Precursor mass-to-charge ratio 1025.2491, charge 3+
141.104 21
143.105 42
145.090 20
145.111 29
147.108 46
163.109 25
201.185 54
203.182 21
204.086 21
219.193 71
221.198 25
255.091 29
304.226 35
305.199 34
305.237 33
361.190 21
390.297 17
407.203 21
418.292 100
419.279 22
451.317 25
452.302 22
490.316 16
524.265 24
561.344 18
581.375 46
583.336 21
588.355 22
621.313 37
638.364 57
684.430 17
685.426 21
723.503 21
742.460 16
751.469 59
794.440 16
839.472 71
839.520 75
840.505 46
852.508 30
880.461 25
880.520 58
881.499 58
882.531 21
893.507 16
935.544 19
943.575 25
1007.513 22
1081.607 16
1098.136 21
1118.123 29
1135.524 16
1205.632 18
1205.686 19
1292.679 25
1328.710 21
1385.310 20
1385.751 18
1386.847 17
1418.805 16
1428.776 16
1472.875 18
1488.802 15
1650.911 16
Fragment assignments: b1 (418.292) | y5 (839.520) | b4 (751.469) | b5 (880.520) | a5 (852.508) | y1 (451.317) | b9 (1292.679) | y3 (685.426) | y12-H2O^2 (882.531) | b8 (1205.686) | y9 (1472.875) | a1 (390.297) | internal K[iTRAQ8plex]PGP (684.430) | y4 (742.460) | b11 (1488.802)
Best candidate: [iTRAQ8plex]-LYGIEPVESPVLSGGK[iTRAQ8plex]PGPHK[iTRAQ8plex]
Probability: 99%
PTMs: an iTRAQ 8-plex tag on the N-terminus, an iTRAQ 8-plex tag on K16 and an iTRAQ 8-plex tag on K21
Chemical formula: C120[13C]21H229N34[15N]3O38
Precursor error: -15.8 ppm
Matched intensity: 27%
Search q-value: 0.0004
Source protein: Cysteine synthase (Ahy_A09g044323, A0A445BK32)
Position in protein: 205-225
Precursor neutral mass: 3072.725 Da

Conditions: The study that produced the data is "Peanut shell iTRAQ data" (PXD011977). This sample is of Arachis hypogaea origin. Conditions of this sample: run type: fraction series; material: shell; extract: high-pH reversed-phase peptide fraction; itraq channels: mixed treatment conditions. The proteins had been digested by trypsin. The data come from TripleTOF 5600.